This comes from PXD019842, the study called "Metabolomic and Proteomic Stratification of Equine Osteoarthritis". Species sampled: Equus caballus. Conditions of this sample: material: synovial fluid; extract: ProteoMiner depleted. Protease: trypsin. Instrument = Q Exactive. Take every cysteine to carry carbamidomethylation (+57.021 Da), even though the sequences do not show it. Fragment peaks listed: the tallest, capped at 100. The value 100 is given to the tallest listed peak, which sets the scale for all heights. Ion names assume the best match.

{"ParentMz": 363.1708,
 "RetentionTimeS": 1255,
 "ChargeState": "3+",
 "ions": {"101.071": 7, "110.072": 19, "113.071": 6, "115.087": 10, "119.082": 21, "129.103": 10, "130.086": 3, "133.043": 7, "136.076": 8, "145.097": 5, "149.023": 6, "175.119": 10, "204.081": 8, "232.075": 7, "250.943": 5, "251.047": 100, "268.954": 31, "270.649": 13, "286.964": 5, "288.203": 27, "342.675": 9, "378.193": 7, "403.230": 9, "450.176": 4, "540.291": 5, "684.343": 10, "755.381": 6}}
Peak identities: {"y1": 175.119, "y2": 288.203, "y3": 403.230, "y4": 540.291, "y4(2+)": 270.649, "y6": 684.343, "y6(2+)": 342.675, "y7": 755.381, "y7(2+)": 378.193, "imm(H)": 110.072, "imm(C(cam))": 133.043}
Peptide call: TCAAGSHDLR, 0.99
Modified residues: only the fixed ones; Molecular formula: C42H70N16O16S; Bond coverage: 6 of 9; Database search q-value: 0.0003; Source protein: Multiple inositol polyphosphate phosphatase 1 (MINPP1, A0A9L0TIY7); Protein positions: 120-129; Neutral mass: 1086.491 Da; Order not shown by the fragments: T1-A3, G5-S6